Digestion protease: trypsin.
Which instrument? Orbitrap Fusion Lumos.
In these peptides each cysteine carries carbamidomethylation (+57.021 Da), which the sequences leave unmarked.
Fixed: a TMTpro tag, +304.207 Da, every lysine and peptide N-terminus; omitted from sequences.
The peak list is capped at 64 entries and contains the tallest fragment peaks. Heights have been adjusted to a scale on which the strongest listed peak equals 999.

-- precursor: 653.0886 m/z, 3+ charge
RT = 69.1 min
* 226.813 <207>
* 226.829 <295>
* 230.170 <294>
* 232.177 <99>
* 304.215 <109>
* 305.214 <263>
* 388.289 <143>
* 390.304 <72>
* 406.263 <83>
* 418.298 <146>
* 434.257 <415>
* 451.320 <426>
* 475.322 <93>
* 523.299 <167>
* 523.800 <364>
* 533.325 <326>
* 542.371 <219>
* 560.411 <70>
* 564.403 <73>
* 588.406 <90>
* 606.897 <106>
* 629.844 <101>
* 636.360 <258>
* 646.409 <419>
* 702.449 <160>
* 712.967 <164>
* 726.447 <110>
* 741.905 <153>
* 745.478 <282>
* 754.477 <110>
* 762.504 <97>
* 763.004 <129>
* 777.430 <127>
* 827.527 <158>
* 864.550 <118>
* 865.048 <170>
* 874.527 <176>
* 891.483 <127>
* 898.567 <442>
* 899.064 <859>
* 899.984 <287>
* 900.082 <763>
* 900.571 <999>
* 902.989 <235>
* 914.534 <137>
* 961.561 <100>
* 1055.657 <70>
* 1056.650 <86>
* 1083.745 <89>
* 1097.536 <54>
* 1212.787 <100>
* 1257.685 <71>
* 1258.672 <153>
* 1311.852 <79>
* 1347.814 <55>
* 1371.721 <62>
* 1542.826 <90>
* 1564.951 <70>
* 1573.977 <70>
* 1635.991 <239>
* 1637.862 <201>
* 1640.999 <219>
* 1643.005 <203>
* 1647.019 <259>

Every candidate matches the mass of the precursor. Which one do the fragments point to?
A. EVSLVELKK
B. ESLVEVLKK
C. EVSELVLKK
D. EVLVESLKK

(D)
b and y ion matches: 6 for A, 4 for B, 6 for C and 14 for D.

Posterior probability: 98%
Peak identities:
- 451.320: y1
- 646.409: b3
- 434.257: b1
- 533.325: b2
- 745.478: b4
- 305.214: intact tag
- 542.371: y4^2+
- 874.527: b5
- 712.967: y7^2+
- 763.004: y8^2+ isotope
- 606.897: y5^2+
- 961.561: b6
- 1212.787: y5
- 762.504: y8^2+
- 1083.745: y4
- 406.263: a1
- 1311.852: y6